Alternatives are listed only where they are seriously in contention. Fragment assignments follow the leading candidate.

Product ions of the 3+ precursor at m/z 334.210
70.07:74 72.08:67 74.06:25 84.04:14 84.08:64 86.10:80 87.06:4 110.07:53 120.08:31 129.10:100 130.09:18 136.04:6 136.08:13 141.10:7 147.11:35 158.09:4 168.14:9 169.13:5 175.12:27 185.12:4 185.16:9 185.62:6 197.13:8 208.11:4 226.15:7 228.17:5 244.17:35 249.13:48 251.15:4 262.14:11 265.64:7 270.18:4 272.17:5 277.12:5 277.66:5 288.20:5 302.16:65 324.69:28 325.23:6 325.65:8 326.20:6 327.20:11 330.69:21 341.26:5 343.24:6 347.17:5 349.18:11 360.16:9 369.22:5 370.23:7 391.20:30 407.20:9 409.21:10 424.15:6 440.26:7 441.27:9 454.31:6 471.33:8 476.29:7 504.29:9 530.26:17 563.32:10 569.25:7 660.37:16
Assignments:
* 147.11 = y1
* 74.06 = y1 2+
* 476.29 = y4
* 563.32 = y5
* 660.37 = y6
* 330.69 = y6 2+
* 228.17 = b2
* 341.26 = b3
* 129.10 = y1-H2O
* 130.09 = y1-NH3
* 70.07 = Imm-P
* 72.08 = Imm-V
* 84.08 = Imm-K-NH3
* 86.10 = Imm-L/I
Suggested sequence: VKLPSGSK(cam)K, 0.70
Neutral mass: 999.608 Da

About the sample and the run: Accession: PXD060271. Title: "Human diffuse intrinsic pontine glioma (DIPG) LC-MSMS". Sample source (organism): Homo sapiens. Protease for the digest: trypsin. MS instrument: Q Exactive HF | fragmentation: HCD.